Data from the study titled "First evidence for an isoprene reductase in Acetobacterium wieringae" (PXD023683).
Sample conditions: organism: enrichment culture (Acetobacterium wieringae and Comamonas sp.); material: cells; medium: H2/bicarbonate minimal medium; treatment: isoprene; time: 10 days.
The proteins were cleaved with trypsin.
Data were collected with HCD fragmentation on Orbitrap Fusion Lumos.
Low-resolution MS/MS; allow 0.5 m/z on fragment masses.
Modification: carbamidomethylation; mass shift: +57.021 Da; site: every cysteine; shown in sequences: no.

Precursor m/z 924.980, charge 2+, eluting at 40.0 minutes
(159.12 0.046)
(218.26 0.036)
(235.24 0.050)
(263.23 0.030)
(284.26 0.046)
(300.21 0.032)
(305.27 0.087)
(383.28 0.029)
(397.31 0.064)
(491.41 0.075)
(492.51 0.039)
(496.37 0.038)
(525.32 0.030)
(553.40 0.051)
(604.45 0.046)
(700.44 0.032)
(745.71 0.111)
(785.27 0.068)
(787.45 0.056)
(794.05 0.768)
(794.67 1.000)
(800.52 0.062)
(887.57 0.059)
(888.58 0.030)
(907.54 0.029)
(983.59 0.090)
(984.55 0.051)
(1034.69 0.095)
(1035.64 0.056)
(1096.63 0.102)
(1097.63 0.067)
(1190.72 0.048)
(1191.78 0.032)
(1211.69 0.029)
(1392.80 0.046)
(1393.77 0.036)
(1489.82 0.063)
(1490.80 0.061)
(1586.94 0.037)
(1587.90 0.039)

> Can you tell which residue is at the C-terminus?
K, lysine.

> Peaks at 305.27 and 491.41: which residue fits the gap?
Spacing 186.14 -> tryptophan (W), residue mass 186.08.

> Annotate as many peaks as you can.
{"imm(W)": 159.12, "y_2": 218.26, "a_2": 235.24, "b_2": 263.23, "y_3": 305.27, "y_4": 491.41, "y_5": 604.45, "y_14(2+)": 745.71, "a_8": 787.45, "y_15(2+)": 794.05, "y_7": 800.52, "y_8": 887.57, "y_8 isotope": 888.58, "y_9": 1034.69, "y_9 isotope": 1035.64, "y_11": 1190.72, "y_11 isotope": 1191.78, "y_13": 1392.80, "y_13 isotope": 1393.77, "y_14": 1489.82, "y_14 isotope": 1490.80, "y_15": 1586.94, "y_15 isotope": 1587.90}

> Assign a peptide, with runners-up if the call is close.
YVPPSDGVFSPVLWSAK 0.99

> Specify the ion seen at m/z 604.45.
Ion: y_5. m/z: 604.45. Corresponds to the last 5 residues (LWSAK), charge 1+.

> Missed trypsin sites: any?
No missed sites.

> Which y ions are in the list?
y2, y3, y4, y5, y7, y8, y9, y11, y13, y14 and y15.

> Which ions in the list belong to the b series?
b2.